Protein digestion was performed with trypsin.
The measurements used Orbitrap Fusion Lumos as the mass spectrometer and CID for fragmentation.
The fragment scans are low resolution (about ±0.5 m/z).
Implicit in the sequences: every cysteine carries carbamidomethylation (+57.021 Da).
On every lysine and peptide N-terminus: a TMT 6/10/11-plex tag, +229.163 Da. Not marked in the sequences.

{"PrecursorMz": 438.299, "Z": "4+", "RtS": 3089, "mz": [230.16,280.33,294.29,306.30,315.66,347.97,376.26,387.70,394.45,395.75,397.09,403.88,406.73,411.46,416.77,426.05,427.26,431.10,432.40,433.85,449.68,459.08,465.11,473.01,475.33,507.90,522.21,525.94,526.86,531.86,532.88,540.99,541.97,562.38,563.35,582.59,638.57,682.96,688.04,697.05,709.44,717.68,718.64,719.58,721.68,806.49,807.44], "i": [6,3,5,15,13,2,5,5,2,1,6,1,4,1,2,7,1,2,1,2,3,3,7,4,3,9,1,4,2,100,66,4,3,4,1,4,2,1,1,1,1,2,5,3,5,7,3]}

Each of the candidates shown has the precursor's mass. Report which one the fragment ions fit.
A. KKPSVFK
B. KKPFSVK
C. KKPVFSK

KKPFSVK, choice B.

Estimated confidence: confident
Ion assignments: 294.29 is b1++, 376.26 is y1+, 473.01 is b2++, 475.33 is y2+, 562.38 is y3+, 563.35 is y3+ iso1, 582.59 is y6++, 806.49 is y5+, 807.44 is y5+ iso1